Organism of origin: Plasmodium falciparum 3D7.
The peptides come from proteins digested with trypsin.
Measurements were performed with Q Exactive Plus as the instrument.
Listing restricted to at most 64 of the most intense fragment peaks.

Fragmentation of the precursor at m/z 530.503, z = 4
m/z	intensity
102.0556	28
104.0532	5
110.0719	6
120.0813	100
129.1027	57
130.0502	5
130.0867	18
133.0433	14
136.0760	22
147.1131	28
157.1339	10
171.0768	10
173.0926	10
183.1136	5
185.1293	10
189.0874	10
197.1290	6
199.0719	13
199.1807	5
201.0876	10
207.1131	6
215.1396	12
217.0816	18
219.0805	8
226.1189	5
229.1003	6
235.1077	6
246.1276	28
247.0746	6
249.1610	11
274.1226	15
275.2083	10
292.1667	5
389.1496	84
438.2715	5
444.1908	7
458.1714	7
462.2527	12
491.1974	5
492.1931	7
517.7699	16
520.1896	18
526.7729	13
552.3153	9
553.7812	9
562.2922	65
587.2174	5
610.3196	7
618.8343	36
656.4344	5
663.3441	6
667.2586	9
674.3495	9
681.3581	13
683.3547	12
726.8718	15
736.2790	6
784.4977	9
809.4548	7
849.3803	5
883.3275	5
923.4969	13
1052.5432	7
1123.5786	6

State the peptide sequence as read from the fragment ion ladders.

The neutral mass of the precursor (m/z 530.503, 4+) is 2117.983 Da.

y ladder from the C-terminus, baseline water + proton = 19.018:
y1 147.1131: +128.0953 = K
y2 275.2083: +128.0952 = K
y3 438.2715: +163.0632 = Y
y4 552.3153: +114.0438 = N
y5 681.3581: +129.0428 = E
y6 809.4548: +128.0967 = K
y7 923.4969: +114.0421 = N
y8 1052.5432: +129.0463 = E
y9 1123.5786: +71.0354 = A
From the last y ion up to MH+: 995.41 = a gap of unknown composition

Stepping through the b ions from the N-terminus, beginning from a proton (1.007):
b2 274.1226: +273.1153 = maybe C(+57.02) + L/I, or S + W; order not shown
b3 389.1496: +115.0270 = D
b4 520.1896: +131.0400 = M
b5 667.2586: +147.0690 = F
b7 883.3275: +216.0689 = maybe D + T, or E + S; order not shown

Across the two ladders, b 883.3275 to the complement of y 1123.5786: 113.09 = L/I

The steps fix <273.1153>DMF<216.0689>LAENKENYKK, where a mass stands for residues that they leave open. Each L may be isoleucine.

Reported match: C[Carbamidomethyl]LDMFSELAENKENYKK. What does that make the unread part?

- C[Carbamidomethyl]L: calculated 273.115, observed 273.1153
- SE: calculated 216.075, observed 216.0689
Peptide mass: 2117.976 Da (calculated).

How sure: 0.99
Peak annotations: 147.1131 is y1, 275.2083 is y2, 438.2715 is y3, 552.3153 is y4, 681.3581 is y5, 809.4548 is y6, 923.4969 is y7, 462.2527 is y7 2+, 1052.5432 is y8, 526.7729 is y8 2+, 1123.5786 is y9, 562.2922 is y9 2+, 618.8343 is y10 2+, 683.3547 is y11 2+, 726.8718 is y12 2+, 274.1226 is b2, 389.1496 is b3, 520.1896 is b4, 667.2586 is b5, 883.3275 is b7, 129.1027 is y1-H2O, 130.0867 is y1-NH3, 663.3441 is y5-H2O, 517.7699 is y8-H2O 2+, 553.7812 is y9-NH3 2+, 610.3196 is y10-NH3 2+, 674.3495 is y11-H2O 2+, 736.2790 is b6-H2O, 133.0433 is a1, 246.1276 is a2, 492.1931 is a4, 157.1339 is internal-LA-CO, 173.0926 is internal-AE-CO, 185.1293 is internal-LA, 189.0874 is internal-SE-CO, 199.0719 is internal-SE-H2O, 201.0876 is internal-AE, 207.1131 is internal-FS-CO, 217.0816 is internal-SE, 219.0805 is internal-DM-CO, 235.1077 is internal-FS, 247.0746 is internal-DM, 292.1667 is internal-YK, 102.0556 is immonium E, 104.0532 is immonium M, 120.0813 is immonium F, 136.0760 is immonium Y